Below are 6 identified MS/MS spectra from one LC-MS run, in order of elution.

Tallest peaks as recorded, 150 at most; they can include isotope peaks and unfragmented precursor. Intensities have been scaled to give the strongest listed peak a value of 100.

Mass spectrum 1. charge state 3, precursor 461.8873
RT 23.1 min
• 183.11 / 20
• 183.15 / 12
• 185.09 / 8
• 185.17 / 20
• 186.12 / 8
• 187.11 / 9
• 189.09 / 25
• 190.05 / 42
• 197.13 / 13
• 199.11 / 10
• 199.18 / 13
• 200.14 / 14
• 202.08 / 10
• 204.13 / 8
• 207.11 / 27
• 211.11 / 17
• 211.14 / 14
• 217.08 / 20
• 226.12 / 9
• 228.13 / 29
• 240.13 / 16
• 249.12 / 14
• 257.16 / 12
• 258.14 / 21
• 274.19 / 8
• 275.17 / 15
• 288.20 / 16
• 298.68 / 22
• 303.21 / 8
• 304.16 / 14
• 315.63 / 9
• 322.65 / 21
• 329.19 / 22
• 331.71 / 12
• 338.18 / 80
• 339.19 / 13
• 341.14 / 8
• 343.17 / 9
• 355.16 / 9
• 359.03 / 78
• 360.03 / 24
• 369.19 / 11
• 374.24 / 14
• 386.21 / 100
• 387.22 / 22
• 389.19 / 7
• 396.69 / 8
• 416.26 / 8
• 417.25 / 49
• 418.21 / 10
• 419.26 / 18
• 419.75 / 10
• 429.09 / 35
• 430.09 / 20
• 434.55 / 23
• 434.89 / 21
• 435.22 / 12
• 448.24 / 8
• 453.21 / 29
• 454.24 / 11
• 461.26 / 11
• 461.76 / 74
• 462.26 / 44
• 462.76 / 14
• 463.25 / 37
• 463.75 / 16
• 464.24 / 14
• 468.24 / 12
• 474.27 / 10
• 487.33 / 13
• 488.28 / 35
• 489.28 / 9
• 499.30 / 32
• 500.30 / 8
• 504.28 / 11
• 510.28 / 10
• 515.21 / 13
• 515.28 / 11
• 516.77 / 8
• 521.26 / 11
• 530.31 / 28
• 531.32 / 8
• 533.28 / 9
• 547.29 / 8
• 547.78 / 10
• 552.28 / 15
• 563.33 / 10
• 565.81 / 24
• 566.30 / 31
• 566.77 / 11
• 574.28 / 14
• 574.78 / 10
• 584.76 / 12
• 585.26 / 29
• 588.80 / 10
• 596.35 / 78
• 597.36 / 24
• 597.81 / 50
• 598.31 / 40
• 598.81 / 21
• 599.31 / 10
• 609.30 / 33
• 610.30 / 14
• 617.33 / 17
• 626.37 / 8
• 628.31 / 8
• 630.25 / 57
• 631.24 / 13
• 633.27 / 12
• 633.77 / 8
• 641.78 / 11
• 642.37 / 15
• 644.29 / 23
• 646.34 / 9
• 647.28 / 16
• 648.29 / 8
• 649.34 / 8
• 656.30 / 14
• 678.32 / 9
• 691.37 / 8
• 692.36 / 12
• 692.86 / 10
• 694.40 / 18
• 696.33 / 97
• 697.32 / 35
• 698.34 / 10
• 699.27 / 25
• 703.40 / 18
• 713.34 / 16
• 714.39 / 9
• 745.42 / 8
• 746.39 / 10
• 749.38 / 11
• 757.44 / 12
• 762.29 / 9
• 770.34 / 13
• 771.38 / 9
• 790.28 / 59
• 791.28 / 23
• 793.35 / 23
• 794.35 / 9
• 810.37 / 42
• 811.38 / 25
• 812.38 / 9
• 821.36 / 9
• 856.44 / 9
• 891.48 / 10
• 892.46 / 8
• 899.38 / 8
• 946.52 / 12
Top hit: [+42.0106]-M[+15.9949]TM[+15.9949]DKSELVQK
Estimated confidence: good
Not ruled out: none
Mods: acetylation on the N-terminus, oxidation on M1 and oxidation on M3
Formula: C56H98N14O22S2
Backbone bonds with an ion: 6 of 10
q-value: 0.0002
From protein: 14-3-3 protein beta/alpha (YWHAB, P31946)
Residues: 1-11
Protein's organism: Homo sapiens
Fragment matches:
b1	190.05
y2-18	257.16
y2-17	258.14
y2	275.17
y3	374.24
y9-64^2+	515.28
y9^2+	547.29
y9^2+ isotope	547.78
y10-64^2+	565.81
y10-18^2+	588.80
y10^2+	597.81
y10^2+ isotope	598.31
y10^2+ 2nd isotope	598.81
y10^2+ 3rd isotope	599.31
y6	703.40
y8	946.52

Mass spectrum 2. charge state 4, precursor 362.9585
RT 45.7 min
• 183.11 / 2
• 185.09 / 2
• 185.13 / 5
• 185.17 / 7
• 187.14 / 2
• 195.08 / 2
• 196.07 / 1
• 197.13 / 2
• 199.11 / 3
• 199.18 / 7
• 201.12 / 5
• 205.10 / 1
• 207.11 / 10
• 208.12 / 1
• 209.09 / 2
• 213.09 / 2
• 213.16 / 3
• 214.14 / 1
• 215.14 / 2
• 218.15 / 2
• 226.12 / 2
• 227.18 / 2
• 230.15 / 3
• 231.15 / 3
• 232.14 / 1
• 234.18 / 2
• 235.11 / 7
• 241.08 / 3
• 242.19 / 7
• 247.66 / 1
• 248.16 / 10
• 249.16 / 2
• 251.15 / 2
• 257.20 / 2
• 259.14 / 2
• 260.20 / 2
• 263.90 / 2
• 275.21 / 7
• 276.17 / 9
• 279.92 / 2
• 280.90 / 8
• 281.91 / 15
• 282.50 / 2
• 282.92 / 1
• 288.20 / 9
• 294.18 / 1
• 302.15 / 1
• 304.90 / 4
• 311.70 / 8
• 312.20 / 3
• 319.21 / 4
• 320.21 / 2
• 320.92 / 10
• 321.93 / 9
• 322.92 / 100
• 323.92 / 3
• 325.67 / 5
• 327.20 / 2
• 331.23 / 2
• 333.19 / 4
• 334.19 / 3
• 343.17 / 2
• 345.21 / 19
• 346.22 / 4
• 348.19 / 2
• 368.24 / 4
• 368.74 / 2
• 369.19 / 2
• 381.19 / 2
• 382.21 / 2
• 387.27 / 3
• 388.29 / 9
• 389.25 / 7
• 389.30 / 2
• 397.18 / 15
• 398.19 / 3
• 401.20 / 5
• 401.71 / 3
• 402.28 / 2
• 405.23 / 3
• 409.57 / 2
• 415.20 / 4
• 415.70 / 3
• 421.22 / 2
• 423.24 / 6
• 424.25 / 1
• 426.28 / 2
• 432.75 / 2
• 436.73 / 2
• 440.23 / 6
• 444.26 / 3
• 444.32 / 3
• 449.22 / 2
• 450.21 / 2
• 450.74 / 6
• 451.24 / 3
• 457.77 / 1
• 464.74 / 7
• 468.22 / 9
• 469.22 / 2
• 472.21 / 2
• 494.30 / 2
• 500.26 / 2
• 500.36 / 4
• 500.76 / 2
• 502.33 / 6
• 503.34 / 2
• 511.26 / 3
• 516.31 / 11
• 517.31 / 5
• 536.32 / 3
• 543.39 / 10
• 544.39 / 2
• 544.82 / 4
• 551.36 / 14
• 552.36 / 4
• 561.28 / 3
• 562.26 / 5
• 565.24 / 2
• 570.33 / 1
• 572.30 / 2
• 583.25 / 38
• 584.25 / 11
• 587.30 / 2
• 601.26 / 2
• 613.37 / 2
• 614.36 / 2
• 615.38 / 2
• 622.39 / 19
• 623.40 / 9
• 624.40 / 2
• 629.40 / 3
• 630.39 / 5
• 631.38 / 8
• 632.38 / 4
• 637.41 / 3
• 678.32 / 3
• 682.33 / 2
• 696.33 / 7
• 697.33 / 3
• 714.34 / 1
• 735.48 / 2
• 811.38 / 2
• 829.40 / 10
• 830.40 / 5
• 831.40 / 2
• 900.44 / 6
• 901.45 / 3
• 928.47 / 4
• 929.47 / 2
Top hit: EERADLIAYLKK
Estimated confidence: good
Not ruled out: none
Mods: none
Formula: C65H109N17O20
Backbone bonds with an ion: 6 of 11
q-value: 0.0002
From protein: Cytochrome c (CYCS, P99999)
Residues: 90-101
Protein's organism: Homo sapiens
Fragment matches:
b4-17^2+	235.11
b2-18	241.08
y2-18	257.20
y2	275.21
y5^2+	311.70
y5^2+ isotope	312.20
RAD internal	343.17
IAY internal	348.19
y6^2+	368.24
y6^2+ isotope	368.74
y3	388.29
y3 isotope	389.30
b3-18	397.18
b3-18 isotope	398.19
b4-18	468.22
b4-18 isotope	469.22
ERAD internal	472.21
y4	551.36
b5-18	583.25
b5-18 isotope	584.25
b5	601.26
y5	622.39
y5 isotope	623.40
y5 2nd isotope	624.40
b6-18	696.33
b6-18 isotope	697.33
b6	714.34
y6	735.48
Another precursor seems to contribute: KDHPFGFVAVPTK (4+, m/z 361.45): y2 248.16, y3 345.21, b3 381.19, b6 682.33, b7 829.40, b8 928.47

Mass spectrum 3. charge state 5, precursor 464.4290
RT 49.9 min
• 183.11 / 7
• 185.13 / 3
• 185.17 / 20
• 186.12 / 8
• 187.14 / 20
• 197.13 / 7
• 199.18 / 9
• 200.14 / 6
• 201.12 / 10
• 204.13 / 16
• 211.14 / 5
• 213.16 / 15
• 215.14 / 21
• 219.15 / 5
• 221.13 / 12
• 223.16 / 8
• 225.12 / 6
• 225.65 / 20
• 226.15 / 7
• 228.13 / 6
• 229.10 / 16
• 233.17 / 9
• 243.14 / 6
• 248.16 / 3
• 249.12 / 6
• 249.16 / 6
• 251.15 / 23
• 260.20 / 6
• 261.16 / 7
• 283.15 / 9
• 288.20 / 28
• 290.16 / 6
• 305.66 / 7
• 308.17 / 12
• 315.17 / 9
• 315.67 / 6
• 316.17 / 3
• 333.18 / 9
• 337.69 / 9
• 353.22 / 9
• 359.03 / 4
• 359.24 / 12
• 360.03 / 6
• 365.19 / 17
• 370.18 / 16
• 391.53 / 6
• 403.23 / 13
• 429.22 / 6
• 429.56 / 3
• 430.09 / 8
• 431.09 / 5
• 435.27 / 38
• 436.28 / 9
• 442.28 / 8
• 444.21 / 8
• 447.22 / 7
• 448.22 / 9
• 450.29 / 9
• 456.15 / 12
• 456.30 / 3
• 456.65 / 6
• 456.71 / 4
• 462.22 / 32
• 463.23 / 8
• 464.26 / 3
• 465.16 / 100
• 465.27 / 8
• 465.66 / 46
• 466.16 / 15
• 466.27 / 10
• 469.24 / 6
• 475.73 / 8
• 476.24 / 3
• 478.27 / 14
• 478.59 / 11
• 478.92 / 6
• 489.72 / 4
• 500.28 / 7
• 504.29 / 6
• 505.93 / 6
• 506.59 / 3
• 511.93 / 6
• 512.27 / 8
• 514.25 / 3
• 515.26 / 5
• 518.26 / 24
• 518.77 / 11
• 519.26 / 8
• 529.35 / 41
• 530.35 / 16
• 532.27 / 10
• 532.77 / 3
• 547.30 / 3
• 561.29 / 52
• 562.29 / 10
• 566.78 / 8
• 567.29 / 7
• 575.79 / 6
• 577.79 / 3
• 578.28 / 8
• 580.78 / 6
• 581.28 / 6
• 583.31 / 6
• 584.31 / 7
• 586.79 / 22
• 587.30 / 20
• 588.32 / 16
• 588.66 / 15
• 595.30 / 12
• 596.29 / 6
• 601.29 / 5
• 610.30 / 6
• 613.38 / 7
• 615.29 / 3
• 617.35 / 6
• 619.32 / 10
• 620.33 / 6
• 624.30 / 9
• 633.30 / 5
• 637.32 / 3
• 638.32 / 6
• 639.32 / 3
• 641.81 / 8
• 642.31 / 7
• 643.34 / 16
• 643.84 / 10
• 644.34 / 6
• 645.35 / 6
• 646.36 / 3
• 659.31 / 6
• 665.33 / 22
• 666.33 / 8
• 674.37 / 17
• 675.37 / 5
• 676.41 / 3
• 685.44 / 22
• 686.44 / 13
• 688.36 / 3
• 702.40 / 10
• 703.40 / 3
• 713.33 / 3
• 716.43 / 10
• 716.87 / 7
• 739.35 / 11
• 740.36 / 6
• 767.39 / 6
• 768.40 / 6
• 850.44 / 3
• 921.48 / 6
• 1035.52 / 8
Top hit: GLHGIC[+57.0215]M[+15.9949]TFLHNAGKFDAQGK
Estimated confidence: firm
Not ruled out: none
Mods: carbamidomethylation on C6 and oxidation on M7
Formula: C101H156N30O29S2
Backbone bonds with an ion: 15 of 20
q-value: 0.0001
From protein: Stanniocalcin-2 (STC2, O76061)
Residues: 80-100
Protein's organism: Homo sapiens
Fragment matches:
y2-18	186.12
y2	204.13
b3-18	290.16
b3	308.17
y3-17	315.17
b4	365.19
y11^3+	391.53
y4	403.23
y12^3+	429.22
y12^3+ isotope	429.56
b5	478.27
y14^3+	511.93
y14^3+ isotope	512.27
y5	518.26
y5 isotope	519.26
y11-18^2+	577.79
y11-17^2+	578.28
y11^2+	586.79
y11^2+ isotope	587.30
b11-18^2+	633.30
b6	638.32
b6 isotope	639.32
y12^2+	643.34
y12^2+ isotope	643.84
y12^2+ 2nd isotope	644.34
y6	665.33
y6 isotope	666.33
y13^2+	716.87
y14^2+	767.39
y8	850.44
y9	921.48
y10	1035.52

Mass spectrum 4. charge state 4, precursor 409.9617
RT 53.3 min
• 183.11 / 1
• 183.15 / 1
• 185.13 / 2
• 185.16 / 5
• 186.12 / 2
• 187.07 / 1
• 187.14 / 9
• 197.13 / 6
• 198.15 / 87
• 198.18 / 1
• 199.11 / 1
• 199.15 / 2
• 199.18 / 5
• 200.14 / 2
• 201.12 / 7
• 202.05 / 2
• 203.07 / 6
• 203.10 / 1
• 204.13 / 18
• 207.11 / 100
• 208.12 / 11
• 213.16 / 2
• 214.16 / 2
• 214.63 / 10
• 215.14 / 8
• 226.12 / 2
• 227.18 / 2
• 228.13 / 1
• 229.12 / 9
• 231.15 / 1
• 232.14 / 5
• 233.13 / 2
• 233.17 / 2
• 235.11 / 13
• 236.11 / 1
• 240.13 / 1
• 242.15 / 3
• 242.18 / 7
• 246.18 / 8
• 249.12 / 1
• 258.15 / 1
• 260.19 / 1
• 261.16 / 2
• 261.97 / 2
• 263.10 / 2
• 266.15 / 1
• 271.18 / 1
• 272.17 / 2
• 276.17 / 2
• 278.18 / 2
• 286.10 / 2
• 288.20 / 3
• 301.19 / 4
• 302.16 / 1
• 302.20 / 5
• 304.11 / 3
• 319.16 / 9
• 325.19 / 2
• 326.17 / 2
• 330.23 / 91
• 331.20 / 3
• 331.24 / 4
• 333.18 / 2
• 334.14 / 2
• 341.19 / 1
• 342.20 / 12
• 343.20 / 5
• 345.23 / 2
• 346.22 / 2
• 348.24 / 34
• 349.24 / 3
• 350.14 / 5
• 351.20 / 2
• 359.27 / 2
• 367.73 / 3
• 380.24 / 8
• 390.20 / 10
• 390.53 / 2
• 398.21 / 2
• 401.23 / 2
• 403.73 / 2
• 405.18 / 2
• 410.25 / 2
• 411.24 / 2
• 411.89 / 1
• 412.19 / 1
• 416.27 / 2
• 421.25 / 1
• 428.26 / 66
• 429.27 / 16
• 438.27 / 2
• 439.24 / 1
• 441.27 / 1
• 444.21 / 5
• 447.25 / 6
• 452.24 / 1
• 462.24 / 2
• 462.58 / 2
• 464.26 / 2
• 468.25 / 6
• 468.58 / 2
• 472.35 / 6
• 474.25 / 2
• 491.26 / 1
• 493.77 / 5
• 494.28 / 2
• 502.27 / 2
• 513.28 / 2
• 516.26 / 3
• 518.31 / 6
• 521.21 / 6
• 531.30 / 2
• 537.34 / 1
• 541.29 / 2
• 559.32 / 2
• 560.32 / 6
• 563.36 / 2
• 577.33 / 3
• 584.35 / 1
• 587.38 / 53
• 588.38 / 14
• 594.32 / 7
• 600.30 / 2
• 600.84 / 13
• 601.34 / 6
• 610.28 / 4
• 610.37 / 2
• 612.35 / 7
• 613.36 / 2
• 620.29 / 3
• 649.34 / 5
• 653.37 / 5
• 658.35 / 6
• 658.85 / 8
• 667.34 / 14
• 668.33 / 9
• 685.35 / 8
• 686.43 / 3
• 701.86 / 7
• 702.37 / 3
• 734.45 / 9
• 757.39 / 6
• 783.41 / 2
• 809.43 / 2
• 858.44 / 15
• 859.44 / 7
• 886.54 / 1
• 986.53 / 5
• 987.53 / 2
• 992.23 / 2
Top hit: SFSDTLKTYFKDGK
Estimated confidence: firm
Not ruled out: none
Mods: none
Formula: C75H113N17O24
Backbone bonds with an ion: 10 of 13
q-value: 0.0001
From protein: Programmed cell death protein 10 (PDCD10, Q9BUL8)
Residues: 173-186
Protein's organism: Homo sapiens
Fragment matches:
y2-18	186.12
y2	204.13
a2	207.11
a2 isotope	208.12
b2	235.11
b2 isotope	236.11
SDT-18 internal	286.10
SDT internal	304.11
y3	319.16
FSD internal	350.14
b7^2+	390.20
TYF internal	412.19
y11^3+	439.24
y4	447.25
y12^3+	468.25
y12^3+ isotope	468.58
y8^2+	493.77
y8^2+ isotope	494.28
y5	594.32
y10^2+	600.84
y10^2+ isotope	601.34
y11-18^2+	649.34
y11^2+	658.35
y11^2+ isotope	658.85
y12^2+	701.86
y12^2+ isotope	702.37
y6	757.39
y7	858.44
y7 isotope	859.44
y8	986.53
y8 isotope	987.53

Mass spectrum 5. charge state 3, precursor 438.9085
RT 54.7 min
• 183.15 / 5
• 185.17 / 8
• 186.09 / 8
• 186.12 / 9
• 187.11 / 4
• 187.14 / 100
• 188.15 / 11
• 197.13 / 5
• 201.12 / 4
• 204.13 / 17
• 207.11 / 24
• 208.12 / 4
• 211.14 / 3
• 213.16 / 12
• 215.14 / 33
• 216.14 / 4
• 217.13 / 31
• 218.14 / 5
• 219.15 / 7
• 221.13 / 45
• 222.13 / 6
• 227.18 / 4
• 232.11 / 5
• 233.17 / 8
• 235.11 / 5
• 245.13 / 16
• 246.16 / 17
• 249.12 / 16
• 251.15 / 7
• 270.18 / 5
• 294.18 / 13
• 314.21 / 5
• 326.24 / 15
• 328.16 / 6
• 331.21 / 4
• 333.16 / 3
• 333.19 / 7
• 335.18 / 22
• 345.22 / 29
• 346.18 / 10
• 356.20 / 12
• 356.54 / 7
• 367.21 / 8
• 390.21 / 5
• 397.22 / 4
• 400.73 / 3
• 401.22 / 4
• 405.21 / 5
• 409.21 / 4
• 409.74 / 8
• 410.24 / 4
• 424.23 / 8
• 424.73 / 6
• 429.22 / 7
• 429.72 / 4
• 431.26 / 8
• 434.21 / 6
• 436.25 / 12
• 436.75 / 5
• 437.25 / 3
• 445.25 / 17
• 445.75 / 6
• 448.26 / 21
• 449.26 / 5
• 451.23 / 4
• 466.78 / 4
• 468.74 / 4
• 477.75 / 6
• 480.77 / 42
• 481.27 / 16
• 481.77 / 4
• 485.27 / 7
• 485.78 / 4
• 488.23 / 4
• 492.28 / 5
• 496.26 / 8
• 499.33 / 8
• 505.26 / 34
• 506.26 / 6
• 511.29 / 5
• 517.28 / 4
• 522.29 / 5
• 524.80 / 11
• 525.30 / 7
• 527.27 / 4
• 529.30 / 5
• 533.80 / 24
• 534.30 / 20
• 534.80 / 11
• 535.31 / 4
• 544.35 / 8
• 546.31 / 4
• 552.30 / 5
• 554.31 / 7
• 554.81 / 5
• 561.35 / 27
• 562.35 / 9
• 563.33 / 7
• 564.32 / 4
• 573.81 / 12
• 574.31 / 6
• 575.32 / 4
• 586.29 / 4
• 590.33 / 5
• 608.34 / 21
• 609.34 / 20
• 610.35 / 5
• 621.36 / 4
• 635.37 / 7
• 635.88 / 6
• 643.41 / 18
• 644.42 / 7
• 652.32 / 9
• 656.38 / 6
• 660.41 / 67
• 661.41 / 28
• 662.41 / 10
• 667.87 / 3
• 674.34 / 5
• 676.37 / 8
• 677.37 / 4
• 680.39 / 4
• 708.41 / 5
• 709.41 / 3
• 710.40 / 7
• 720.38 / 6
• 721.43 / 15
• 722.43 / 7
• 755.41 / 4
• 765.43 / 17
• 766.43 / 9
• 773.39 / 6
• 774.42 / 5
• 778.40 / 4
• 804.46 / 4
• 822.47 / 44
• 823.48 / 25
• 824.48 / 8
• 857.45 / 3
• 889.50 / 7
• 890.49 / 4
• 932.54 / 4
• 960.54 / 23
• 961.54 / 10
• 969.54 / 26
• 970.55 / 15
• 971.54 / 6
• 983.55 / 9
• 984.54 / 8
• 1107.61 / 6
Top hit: FTPFTLGKEFK
Estimated confidence: firm
Not ruled out: none
Mods: none
Formula: C65H95N13O16
Backbone bonds with an ion: 6 of 10
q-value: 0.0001
From protein: Ephrin-A1 (EFNA1, P20827)
Residues: 111-121
Protein's organism: Homo sapiens
Fragment matches:
a2	221.13
a2 isotope	222.13
b2	249.12
y2	294.18
b3-18	328.16
b3	346.18
y9^3+	356.20
y9^3+ isotope	356.54
y3-18	405.21
y8^2+	485.27
y8^2+ isotope	485.78
y9-18^2+	524.80
y9-18^2+ isotope	525.30
y9^2+	533.80
y9^2+ isotope	534.30
y9^2+ 2nd isotope	534.80
y9^2+ 3rd isotope	535.31
y10-18^2+	575.32
y5-18	590.33
y5	608.34
y6	721.43
y6 isotope	722.43
y7-18	804.46
y7	822.47
y7 isotope	823.48
y7 2nd isotope	824.48
y8	969.54
y8 isotope	970.55
y8 2nd isotope	971.54
Another precursor seems to contribute: LGVLYWK (2+, m/z 439.76): b3 270.18, y2 333.19, y3 496.26, y4 609.34, y5 708.41, y6 765.43

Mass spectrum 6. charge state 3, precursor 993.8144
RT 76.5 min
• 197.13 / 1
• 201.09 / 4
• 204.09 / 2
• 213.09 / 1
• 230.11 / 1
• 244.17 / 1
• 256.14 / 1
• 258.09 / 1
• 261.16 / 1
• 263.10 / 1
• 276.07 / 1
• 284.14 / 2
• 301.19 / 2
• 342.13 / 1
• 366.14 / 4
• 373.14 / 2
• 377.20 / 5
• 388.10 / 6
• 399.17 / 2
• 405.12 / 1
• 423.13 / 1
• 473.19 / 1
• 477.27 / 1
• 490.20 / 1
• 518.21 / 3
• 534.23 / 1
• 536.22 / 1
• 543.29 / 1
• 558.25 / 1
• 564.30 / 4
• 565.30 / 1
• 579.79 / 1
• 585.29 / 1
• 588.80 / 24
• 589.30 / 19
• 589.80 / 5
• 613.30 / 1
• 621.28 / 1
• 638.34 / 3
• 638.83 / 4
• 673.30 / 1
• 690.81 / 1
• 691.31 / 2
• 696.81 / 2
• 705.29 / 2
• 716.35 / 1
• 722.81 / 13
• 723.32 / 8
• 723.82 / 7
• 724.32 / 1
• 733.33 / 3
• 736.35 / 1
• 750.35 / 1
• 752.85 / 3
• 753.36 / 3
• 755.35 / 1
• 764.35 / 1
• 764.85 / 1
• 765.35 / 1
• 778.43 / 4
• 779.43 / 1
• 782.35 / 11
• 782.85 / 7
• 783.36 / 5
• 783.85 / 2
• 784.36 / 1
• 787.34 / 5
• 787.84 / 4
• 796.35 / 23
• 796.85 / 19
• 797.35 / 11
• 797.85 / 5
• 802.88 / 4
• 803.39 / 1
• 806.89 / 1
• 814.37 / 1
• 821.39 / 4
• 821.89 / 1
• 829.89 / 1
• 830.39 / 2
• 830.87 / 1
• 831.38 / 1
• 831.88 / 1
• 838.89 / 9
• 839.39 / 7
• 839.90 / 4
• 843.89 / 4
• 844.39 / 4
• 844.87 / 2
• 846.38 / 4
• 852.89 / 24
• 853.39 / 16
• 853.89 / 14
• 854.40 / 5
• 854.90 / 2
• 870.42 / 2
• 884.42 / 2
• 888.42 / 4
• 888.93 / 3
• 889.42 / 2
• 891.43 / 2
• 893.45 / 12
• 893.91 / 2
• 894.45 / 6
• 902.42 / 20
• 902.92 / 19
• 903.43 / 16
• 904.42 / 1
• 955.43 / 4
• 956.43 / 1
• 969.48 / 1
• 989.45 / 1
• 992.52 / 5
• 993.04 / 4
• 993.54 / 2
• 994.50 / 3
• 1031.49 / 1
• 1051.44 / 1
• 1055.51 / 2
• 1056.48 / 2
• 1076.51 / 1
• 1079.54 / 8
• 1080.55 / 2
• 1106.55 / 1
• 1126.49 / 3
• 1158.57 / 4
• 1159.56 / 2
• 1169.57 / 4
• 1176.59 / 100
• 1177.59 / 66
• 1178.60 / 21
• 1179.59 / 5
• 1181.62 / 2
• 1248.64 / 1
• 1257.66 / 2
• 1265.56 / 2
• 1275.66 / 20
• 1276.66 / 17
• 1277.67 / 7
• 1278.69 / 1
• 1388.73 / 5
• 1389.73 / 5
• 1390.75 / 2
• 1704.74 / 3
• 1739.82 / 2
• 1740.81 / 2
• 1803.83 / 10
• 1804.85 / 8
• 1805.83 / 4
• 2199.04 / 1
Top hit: AEGDGKM[+15.9949]HITLC[+57.0215]DFIVPWDTLSTTQK
Estimated confidence: firm
Not ruled out: none
Mods: oxidation on M7 and carbamidomethylation on C12
Formula: C130H203N33O43S2
Backbone bonds with an ion: 16 of 25
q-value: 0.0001
From protein: Metalloproteinase inhibitor 2 (TIMP2, P16035)
Residues: 116-141
Protein's organism: Homo sapiens
Fragment matches:
VP internal	197.13
b2	201.09
a3	230.11
PW-28 internal	256.14
FI internal	261.16
DF internal	263.10
C[+57.0215]D internal	276.07
PW internal	284.14
b4	373.14
PWD internal	399.17
C[+57.0215]DF internal	423.13
y4	477.27
TLC[+57.0215]D internal	490.20
LC[+57.0215]DF internal	536.22
b6	558.25
y5	564.30
y5 isotope	565.30
y10-18^2+	579.79
b11^2+	585.29
y10^2+	588.80
y10^2+ isotope	589.30
y10^2+ 2nd isotope	589.80
PWDTL internal	613.30
y11^2+	638.34
y11^2+ isotope	638.83
b7	705.29
b13^2+	722.81
b13^2+ isotope	723.32
b13^2+ 2nd isotope	723.82
b13^2+ 3rd isotope	724.32
y7	778.43
y7 isotope	779.43
b14-18^2+	787.34
b14-18^2+ isotope	787.84
b14^2+	796.35
b14^2+ isotope	796.85
b14^2+ 2nd isotope	797.35
b14^2+ 3rd isotope	797.85
b15-18^2+	843.89
b15-18^2+ isotope	844.39
b15^2+	852.89
b15^2+ isotope	853.39
b15^2+ 2nd isotope	853.89
b15^2+ 3rd isotope	854.40
y8	893.45
b16-17^2+	893.91
y8 isotope	894.45
b16^2+	902.42
b16^2+ isotope	902.92
b16^2+ 2nd isotope	903.43
b9	955.43
b9 isotope	956.43
b10	1056.48
y9	1079.54
y9 isotope	1080.55
y10-18	1158.57
y10-17	1159.56
b11	1169.57
y10	1176.59
y10 isotope	1177.59
y10 2nd isotope	1178.60
y11-18	1257.66
y11	1275.66
y11 isotope	1276.66
y11 2nd isotope	1277.67
y12	1388.73
y12 isotope	1389.73
b16	1803.83

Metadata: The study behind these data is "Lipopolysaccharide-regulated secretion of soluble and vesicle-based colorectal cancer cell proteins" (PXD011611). Sample origin: Homo sapiens. Six colorectal cancer cell lines were exposed to lipopolysaccharide or left untreated to mimic perioperative bacterial product exposure. Their secretomes were split into soluble and extracellular vesicle fractions and profiled by label-free proteomics. Digestion of the proteins employed trypsin. Acquired on Q Exactive with HCD.